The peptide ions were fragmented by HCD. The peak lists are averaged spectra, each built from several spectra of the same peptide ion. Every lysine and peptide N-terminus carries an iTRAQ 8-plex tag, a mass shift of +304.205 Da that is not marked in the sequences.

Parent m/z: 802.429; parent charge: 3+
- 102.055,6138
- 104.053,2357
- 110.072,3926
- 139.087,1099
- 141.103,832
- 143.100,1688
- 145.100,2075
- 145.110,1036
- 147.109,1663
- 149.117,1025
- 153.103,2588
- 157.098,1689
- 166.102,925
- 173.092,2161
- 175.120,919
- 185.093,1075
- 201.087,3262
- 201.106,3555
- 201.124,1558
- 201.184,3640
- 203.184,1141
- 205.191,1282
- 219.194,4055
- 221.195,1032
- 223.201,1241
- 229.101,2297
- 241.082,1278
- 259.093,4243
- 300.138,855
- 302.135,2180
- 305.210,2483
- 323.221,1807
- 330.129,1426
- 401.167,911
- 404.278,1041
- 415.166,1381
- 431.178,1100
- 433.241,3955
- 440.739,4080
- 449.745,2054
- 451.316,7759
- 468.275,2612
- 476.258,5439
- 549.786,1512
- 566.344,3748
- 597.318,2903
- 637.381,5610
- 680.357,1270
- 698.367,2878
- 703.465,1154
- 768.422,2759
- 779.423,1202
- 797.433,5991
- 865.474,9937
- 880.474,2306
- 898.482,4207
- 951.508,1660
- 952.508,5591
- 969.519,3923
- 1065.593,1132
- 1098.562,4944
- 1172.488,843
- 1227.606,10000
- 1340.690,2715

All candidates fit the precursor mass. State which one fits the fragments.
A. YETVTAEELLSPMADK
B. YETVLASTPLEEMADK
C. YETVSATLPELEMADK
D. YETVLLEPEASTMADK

A - YETVTAEELLSPMADK. Matched b and y ions: 17 for A, 9 for B, 9 for C and 9 for D.

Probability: 0.99
Peak identities: 102.055 = Imm-E, 104.053 = Imm-M, 145.100 = internal TA-CO, 157.098 = internal SP-CO, 173.092 = internal TA, 185.093 = internal SP, 201.087 = internal AE, 201.106 = internal PM-CO, 201.124 = internal TV, 229.101 = internal PM, 241.082 = internal EE-H2O, 259.093 = internal EE, 300.138 = internal PMA, 302.135 = internal TAE, 305.210 = intact tag, 330.129 = internal AEE, 415.166 = internal PMAD, 431.178 = internal TAEE, 433.241 = y5(2+), 451.316 = y1, 468.275 = b1, 566.344 = y2, 597.318 = b2, 637.381 = y3, 680.357 = b3-H2O, 698.367 = b3, 768.422 = y4, 779.423 = b4-H2O, 797.433 = b4, 865.474 = y5, 880.474 = b5-H2O, 898.482 = b5, 951.508 = b6-H2O, 952.508 = y6, 969.519 = b6, 1065.593 = y7, 1098.562 = b7, 1227.606 = b8, 1340.690 = b9